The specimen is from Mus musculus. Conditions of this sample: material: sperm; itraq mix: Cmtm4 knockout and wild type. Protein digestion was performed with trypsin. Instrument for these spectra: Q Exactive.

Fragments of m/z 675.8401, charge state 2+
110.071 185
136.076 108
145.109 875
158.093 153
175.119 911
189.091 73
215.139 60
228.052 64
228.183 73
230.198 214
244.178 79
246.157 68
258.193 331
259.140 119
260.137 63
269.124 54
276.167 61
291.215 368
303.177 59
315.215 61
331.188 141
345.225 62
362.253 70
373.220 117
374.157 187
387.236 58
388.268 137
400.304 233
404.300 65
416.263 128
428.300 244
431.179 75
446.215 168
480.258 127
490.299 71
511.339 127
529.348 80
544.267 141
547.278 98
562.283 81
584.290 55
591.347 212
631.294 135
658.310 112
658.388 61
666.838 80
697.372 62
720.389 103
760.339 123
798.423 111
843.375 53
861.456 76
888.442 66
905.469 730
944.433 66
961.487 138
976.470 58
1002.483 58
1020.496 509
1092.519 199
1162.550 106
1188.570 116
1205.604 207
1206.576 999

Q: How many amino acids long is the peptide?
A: It has 10 residues.

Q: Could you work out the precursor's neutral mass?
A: Computed: 1349.666 Da. Method: (m/z − 1.00728) × 2.

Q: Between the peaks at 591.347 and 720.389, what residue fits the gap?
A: The gap is 129.042, which matches glutamate (E), residue mass 129.043.

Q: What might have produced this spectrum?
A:
#1 [iTRAQ4plex]-WN[Deamidated]GQETTLTR, probability 0.99

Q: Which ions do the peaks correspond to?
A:
y1	175.119
cleaved tag	145.109
y8	905.469
y9	1020.496
y5	591.347
b2	446.215
y1-NH3	158.093
b1	331.188
b4	631.294
b5	760.339
y2-NH3	259.140
y6	720.389
p-H2O++	666.838
y4	490.299
y8-NH3	888.442
y2	276.167
y9-H2O	1002.483
b6-H2O	843.375

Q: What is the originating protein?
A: Fatty acid-binding protein, heart (Fabp3, P11404), residues 98 to 107.